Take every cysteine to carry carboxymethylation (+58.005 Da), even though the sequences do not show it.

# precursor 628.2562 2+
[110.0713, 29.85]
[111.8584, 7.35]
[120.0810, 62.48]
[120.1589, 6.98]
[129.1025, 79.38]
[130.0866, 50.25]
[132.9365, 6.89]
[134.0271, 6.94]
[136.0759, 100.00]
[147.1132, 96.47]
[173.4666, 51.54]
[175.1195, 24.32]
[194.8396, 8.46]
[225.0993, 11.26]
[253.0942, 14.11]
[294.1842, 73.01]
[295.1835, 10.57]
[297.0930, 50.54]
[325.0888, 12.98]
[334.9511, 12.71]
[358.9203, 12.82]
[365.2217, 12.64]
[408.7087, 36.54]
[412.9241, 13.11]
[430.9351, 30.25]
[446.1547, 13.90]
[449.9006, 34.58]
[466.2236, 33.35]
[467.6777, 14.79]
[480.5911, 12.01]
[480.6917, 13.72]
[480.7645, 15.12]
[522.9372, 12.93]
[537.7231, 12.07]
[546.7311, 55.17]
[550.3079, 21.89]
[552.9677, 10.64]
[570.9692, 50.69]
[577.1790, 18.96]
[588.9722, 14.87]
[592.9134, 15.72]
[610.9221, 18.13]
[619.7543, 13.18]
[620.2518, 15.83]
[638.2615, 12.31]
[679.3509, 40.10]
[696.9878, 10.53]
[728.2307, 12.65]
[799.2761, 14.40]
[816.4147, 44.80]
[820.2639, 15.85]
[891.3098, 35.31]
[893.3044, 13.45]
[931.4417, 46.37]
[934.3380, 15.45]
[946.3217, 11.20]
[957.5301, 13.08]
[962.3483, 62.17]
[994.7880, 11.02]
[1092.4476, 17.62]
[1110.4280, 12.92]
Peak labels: y1 at 147.11 | y2 at 294.18 | y3 at 365.22 | y5 at 550.31 | y6 at 679.35 | y7 at 816.41 | y7^2 at 408.71 | y8 at 931.44 | y8^2 at 466.22 | y9 at 1092.45 | y9^2 at 546.73 | b2 at 325.09 | b4 at 577.18 | b6 at 820.26 | b7 at 891.31 | b7^2 at 446.15 | b8 at 962.35 | y1-H2O at 129.10 | y1-NH3 at 130.09 | y9-H2O^2 at 537.72 | a2 at 297.09 | precursor-NH3^2 at 619.75 | internal DH-CO at 225.10 | internal DH at 253.09 | imm(H) at 110.07 | imm(F) at 120.08 | imm(Y) at 136.08 | precursor-NH3^2+i at 620.25
Best candidate: YCDHENAAFK
Probability correct: 99%
Not ruled out: none
Modifications: only the fixed ones; Explained intensity: 67%; Cleavages seen: 9 of 9; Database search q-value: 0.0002; Measured neutral mass: 1254.498 Da; Order not shown by the fragments: none

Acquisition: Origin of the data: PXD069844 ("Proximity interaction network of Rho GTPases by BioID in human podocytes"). Sample organism: Homo sapiens. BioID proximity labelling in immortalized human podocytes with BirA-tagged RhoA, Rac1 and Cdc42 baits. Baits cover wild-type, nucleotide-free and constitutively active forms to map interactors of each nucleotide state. Sample details: material: immortalized podocytes, streptavidin pulldown; treatment: BioID bait Rac1; genotype: nucleotide-free mutant. Peptides were generated by digestion with trypsin. Measurements were performed with Orbitrap Fusion as the instrument.